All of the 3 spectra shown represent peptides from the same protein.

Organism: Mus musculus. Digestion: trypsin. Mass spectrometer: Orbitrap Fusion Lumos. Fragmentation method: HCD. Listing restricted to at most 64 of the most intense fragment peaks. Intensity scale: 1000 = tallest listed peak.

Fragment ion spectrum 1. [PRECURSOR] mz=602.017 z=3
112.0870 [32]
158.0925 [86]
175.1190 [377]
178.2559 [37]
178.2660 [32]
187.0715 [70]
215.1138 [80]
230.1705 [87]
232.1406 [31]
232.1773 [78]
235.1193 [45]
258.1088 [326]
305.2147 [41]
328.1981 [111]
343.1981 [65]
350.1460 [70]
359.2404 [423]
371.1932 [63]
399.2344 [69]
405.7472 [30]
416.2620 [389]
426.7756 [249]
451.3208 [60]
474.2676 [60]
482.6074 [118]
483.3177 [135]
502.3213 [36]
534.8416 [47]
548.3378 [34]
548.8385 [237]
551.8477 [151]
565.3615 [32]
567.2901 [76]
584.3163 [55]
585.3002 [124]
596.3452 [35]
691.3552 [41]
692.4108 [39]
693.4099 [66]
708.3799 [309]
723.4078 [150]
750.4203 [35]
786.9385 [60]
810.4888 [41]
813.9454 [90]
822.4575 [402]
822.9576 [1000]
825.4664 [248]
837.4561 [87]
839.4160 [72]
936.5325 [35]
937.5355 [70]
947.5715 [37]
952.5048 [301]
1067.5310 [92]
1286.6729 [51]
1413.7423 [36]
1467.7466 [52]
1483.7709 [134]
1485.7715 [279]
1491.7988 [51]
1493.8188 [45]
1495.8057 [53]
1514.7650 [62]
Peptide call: [+304.2071]-K[+304.2071]DLMPHDLAR (0.99)
Labelled peaks: y3 = 359.2404; y1 = 175.1190; y6 = 708.3799; y8 = 952.5048; b2^2+ = 426.7756; b4^2+ = 548.8385; b7^2+ = 723.4078; b3^2+ = 483.3177; y9 = 1067.5310; y1-17 = 158.0925; y7 = 839.4160; PHD internal = 350.1460; y4 = 474.2676; y6-17 = 691.3552; whole tag = 305.2147; prec-17^3+ = 596.3452; imm(R-17) = 112.0870

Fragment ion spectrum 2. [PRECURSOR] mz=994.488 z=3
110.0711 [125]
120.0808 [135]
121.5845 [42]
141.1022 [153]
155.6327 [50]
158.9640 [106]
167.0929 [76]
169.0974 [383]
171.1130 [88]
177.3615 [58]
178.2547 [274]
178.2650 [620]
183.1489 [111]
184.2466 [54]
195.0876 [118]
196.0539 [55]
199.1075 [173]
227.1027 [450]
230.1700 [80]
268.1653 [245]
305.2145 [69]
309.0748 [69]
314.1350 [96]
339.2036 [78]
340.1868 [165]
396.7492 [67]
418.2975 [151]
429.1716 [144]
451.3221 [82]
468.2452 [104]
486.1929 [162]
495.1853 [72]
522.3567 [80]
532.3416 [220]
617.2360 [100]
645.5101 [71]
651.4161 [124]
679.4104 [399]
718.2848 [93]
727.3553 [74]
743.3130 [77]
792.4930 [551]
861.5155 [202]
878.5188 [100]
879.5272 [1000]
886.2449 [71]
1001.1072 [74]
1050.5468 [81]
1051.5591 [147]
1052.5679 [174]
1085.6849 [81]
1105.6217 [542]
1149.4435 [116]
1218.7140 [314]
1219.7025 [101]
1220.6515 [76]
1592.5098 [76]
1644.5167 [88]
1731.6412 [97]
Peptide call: [+304.2071]-LNFLSPELPAVAEFSTNETMGHSAD (0.99)
Labelled peaks: b5 = 879.5272; b4 = 792.4930; b7 = 1105.6217; PE internal = 227.1027; b3 = 679.4104; PA internal = 169.0974; b8 = 1218.7140; PAV internal = 268.1653; b2 = 532.3416; b5-18 = 861.5155; PE-28 internal = 199.1075; PEL internal = 340.1868; y5 = 486.1929; PA-28 internal = 141.1022; b1 = 418.2975; y4 = 429.1716; imm(F) = 120.0808; imm(H) = 110.0711; a3 = 651.4161; GH internal = 195.0876; y11 = 1149.4435; PAVAE internal = 468.2452; y6 = 617.2360; SPE internal = 314.1350; y7 = 718.2848; AV internal = 171.1130; PAVA internal = 339.2036; GH-28 internal = 167.0929; whole tag = 305.2145

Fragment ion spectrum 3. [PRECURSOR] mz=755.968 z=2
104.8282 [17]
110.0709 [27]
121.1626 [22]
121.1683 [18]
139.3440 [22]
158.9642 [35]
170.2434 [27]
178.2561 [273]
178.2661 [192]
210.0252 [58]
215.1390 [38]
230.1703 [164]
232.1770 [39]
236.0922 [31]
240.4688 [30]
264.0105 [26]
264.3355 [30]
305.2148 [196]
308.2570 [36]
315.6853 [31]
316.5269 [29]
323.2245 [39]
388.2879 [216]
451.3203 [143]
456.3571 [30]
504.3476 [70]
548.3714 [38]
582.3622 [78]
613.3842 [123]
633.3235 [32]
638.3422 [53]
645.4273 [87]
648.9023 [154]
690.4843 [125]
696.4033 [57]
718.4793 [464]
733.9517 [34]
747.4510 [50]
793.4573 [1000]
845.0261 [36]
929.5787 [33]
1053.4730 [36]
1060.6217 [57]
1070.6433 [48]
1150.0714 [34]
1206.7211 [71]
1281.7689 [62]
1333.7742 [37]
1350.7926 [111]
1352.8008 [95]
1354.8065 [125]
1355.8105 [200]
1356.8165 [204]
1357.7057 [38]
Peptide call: TLAK[+304.2071]PNMK[+304.2071] (0.99)
Labelled peaks: y4 = 793.4573; b4 = 718.4793; whole tag = 305.2148; y6^2+ = 648.9023; y1 = 451.3203; a4 = 690.4843; y5^2+ = 613.3842; y2 = 582.3622; AK[+304.2071] internal = 504.3476; b7 = 1060.6217; y3 = 696.4033; prec-17^2+ = 747.4510; b2 = 215.1390; b6 = 929.5787

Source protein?
Trifunctional enzyme subunit beta, mitochondrial (Hadhb, Q99JY0).

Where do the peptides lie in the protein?
TLAKPNMK (46-53), KDLMPHDLAR (73-82), LNFLSPELPAVAEFSTNETMGHSAD (205-229).

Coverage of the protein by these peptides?
The sequence coverage is 43 of 475 residues, equal to 9%.